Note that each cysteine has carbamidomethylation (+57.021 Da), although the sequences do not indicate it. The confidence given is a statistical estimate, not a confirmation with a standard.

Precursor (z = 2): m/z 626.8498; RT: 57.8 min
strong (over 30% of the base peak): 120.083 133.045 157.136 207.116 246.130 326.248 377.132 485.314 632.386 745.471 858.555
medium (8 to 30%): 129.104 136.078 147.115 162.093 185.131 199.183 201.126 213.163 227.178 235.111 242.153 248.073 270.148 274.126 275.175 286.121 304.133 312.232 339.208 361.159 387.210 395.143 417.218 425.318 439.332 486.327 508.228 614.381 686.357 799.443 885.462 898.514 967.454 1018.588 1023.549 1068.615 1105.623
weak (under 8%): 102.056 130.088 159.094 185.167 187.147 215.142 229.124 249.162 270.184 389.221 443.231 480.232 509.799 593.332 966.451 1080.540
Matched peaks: y5 (485.31), y6 (632.39), F immonium (120.08), y7 (745.47), b3-H2O (377.13), C(cam) immonium (133.05), y8 (858.56), a2 (207.12), int(CL-CO) (246.13), y3 (275.18), b3 (395.14), y9 (1018.59), int(CL) (274.13), int(LI) (227.18), y2-NH3 (201.13), b2 (235.11), y1-H2O (129.10), y1 (147.12), int(SC) (248.07), int(SCL) (361.16), int(IGA) (242.15), y10 (1105.62), b4 (508.23), int(CLI) (387.21), int(LI-CO) (199.18), int(PIGA) (339.21), y1-NH3 (130.09), a4 (480.23), y9^2 (509.80)
Candidates:
- FSCLIFPIGAK (confidence 99%)
Calculated mass: 1251.6686 Da
Precursor error: +13.1 ppm
Matched intensity: 69%
Bonds covered: 8 of 10
Measured neutral mass: 1251.685 Da
Specificity: one end was not made by the enzyme
Order not fixed by the main ion series: P7-I8, G9-A10

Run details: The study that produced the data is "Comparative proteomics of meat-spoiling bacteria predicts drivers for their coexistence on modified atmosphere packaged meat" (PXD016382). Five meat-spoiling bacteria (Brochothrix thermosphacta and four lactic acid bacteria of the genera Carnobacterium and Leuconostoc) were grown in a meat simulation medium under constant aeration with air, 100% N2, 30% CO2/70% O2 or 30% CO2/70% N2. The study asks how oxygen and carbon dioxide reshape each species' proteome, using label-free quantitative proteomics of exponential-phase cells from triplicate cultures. The sample: material: bacterial cells; medium: meat simulation medium; time: exponential growth phase. The peptides come from proteins digested with trypsin. Instrument: Q Exactive HF-X, HCD.